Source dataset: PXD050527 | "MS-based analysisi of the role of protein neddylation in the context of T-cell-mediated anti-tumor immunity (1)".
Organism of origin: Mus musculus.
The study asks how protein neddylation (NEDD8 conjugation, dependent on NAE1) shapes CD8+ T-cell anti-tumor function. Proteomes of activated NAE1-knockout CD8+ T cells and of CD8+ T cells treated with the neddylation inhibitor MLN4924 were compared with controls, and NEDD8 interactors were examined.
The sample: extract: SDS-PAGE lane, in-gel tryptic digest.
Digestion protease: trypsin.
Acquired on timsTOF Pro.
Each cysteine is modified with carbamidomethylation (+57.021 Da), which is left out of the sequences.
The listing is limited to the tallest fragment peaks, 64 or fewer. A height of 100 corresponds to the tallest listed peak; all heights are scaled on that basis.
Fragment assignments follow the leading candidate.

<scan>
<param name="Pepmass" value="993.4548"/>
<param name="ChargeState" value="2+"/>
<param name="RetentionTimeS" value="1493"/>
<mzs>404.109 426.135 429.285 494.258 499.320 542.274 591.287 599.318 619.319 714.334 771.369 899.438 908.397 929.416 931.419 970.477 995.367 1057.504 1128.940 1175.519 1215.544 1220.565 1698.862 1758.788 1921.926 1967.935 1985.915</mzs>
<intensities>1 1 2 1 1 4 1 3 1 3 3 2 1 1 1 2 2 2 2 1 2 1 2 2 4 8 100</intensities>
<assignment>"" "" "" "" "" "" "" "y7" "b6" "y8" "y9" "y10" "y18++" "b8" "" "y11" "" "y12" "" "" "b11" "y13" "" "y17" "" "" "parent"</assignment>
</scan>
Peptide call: LGGLDYM(ox)YSAQGN(deam)GGGPPSK, 0.95
Modified residues: oxidation on M7 and deamidation on N13 | Chemical formula: C85H128N22O31S | Mass error: +5.7 ppm | Bond coverage: 10 of 19 | Protein match: N-terminal kinase-like protein (Scyl1, Q9EQC5) | Protein positions: 157-176 | Order taken from the database: L1-G2, L4-Y6, G14-K20